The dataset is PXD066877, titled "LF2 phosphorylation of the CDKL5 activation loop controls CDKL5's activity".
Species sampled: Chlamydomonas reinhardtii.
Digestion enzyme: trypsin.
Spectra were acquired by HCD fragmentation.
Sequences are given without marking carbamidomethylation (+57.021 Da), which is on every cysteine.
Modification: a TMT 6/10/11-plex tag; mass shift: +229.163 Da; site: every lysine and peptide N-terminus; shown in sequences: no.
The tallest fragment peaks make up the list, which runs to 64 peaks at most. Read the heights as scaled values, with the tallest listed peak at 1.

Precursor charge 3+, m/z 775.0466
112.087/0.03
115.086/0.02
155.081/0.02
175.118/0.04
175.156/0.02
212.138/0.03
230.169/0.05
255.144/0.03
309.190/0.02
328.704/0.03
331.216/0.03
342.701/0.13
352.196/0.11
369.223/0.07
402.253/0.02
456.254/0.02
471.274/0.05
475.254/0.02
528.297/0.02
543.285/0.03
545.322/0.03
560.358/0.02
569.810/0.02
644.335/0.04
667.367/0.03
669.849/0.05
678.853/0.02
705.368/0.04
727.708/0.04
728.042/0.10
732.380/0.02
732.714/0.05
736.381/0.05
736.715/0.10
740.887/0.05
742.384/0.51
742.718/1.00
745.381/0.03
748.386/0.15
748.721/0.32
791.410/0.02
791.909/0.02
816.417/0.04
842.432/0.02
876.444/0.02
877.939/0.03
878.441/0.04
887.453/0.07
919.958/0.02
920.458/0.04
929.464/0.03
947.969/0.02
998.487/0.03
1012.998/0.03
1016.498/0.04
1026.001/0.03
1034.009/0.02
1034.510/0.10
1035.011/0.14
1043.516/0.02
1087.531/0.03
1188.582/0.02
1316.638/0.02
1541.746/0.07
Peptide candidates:
1) TAS[Phospho]GRPGAGATAEAATTSSPPR, probability 99%
Mods: phosphorylation on S3
Formula: C89[13C]4H157N29[15N]O37P
Theoretical neutral mass: 2322.1168 Da
Precursor mass error: +0.5 ppm
Protein match: Uncharacterized protein (CHLRE_16g669000v5, A0A2K3CUC8)
Protein's organism: Chlamydomonas reinhardtii
Measured neutral mass: 2322.118 Da
Order not fixed by the main ion series: G4-R5, P6-A8, G9-A10
Fragment annotation:
m/z 742.718: precursor-H3PO4(3+) M+1
m/z 742.384: precursor-H3PO4(3+)
m/z 342.701: b5-H3PO4(2+)
m/z 352.196: y3-NH3
m/z 1541.746: y17
m/z 369.223: y3
m/z 887.453: y9
m/z 230.169: tag ion
m/z 669.849: b13-H3PO4(2+)
m/z 471.274: b3-H3PO4
m/z 740.887: b15-H3PO4(2+)
m/z 878.441: y19(2+) M+1
m/z 175.118: y1
m/z 705.368: b14-H3PO4(2+)
m/z 816.417: y8
m/z 1016.498: y10
m/z 644.335: y6
m/z 745.381: y7
m/z 1087.531: y11
m/z 255.144: y2-NH3
m/z 331.216: b1
m/z 112.087: imm R-NH3
m/z 877.939: y19(2+)
m/z 998.487: y10-H2O
m/z 543.285: y5
m/z 528.297: b4-H3PO4
m/z 1188.582: y12
m/z 791.909: b16-H3PO4(2+) M+1
m/z 947.969: y21-H3PO4(2+)
m/z 569.810: b11-H3PO4(2+)
m/z 456.254: y4
m/z 791.410: b16-H3PO4(2+)
m/z 1316.638: y14
m/z 402.253: b2